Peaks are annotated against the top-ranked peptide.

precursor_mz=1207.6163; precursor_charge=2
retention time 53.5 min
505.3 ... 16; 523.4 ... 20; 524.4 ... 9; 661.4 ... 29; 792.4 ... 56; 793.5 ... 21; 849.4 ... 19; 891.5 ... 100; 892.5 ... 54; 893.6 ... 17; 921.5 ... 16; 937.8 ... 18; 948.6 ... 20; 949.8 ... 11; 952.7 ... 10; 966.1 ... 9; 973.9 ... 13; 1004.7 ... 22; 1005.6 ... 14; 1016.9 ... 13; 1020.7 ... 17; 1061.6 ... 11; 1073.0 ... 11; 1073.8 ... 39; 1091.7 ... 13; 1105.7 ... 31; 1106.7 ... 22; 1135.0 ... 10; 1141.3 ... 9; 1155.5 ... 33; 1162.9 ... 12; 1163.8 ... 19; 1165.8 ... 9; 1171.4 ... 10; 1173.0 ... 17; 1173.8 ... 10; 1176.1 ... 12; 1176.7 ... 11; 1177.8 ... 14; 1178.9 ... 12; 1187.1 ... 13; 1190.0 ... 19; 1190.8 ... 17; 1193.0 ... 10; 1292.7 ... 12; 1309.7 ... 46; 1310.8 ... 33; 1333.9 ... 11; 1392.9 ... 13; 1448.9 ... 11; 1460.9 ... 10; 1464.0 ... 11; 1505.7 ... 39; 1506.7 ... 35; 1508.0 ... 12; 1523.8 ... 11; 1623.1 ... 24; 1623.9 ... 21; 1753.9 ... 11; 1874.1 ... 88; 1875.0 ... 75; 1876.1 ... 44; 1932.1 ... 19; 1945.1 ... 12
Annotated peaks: [(505.3, "y4+"), (661.4, "y6+"), (792.4, "y7+"), (891.5, "y8+"), (1004.7, "y9+"), (1105.7, "y10+"), (1333.9, "y12+"), (1874.1, "y17+"), (937.8, "y17++"), (1945.1, "y18+"), (1016.9, "y19++"), (952.7, "b9+"), (1309.7, "b12+"), (1523.8, "b14+"), (1623.1, "b15+"), (1753.9, "b16+"), (523.4, "b5-H2O+"), (1292.7, "b12-NH3+"), (1392.9, "b13-H2O+"), (524.4, "b5-H2O+ isotope"), (793.5, "y7+ isotope"), (892.5, "y8+ isotope"), (1005.6, "y9+ isotope"), (1106.7, "y10+ isotope"), (1310.8, "b12+ isotope"), (1623.9, "b15+ isotope"), (1875.0, "y17+ isotope")]
Sequences that fit:
- (+57.02)-VIISAPANEEDITIVMGVNEDK - 70%
- anything else - 30%
Precursor neutral mass: 2413.218 Da

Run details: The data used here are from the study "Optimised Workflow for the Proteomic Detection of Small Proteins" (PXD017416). The sample was sourced from Bacillus subtilis subsp. subtilis str. 168. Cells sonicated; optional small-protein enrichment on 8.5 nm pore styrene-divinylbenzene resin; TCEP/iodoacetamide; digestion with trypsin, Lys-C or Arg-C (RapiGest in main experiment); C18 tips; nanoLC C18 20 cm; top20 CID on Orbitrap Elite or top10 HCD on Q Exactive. Sample conditions: strain: 168 trp+; material: cells (intracellular proteins); extract: Lys-C digest; method: LTQ Orbitrap Elite, CID. Enzyme: trypsin. Fragmented using CID. Low-resolution MS/MS; allow 0.5 m/z on fragment masses.